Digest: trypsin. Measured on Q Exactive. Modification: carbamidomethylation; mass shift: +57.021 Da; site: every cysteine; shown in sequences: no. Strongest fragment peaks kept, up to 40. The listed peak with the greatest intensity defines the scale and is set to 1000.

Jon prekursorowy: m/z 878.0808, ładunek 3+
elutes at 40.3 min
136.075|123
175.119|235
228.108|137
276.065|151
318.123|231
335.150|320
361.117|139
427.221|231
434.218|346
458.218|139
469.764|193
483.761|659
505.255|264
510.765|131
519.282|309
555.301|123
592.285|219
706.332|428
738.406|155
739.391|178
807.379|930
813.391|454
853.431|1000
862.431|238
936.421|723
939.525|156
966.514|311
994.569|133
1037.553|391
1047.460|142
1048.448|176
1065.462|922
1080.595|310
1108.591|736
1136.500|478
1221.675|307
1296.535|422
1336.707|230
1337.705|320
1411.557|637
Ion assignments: y1+ 175.119 | y2+ 335.150 | y3+ 434.218 | y4+ 505.255 | y5+ 592.285 | y6+ 706.332 | y7+ 807.379 | y8+ 936.421 | y9+ 1065.462 | y10+ 1136.500 | y11+ 1296.535 | y12+ 1411.557 | b3+ 458.218 | b6+ 739.391 | b7+ 853.431 | b7++ 427.221 | b8+ 966.514 | b8++ 483.761 | b9+ 1037.553 | b9++ 519.282 | b10+ 1108.591 | b11+ 1221.675 | b12+ 1336.707 | y2-NH3+ 318.123 | y9-H2O+ 1047.460 | b9-NH3++ 510.765 | a10+ 1080.595 | int(DC) 276.065 | int(CAE) 361.117 | b12+ M+1 1337.705
Interpretation: DWRPALNLAALDCAEETNSAVCR
Confidence: high, 99%
Mods: only the fixed ones | Precursor mass error: +1.4 ppm | Share of listed intensity explained: 86% | Bonds covered: 18 of 22 | Stretches of unproven order: D1-R3, P4-L6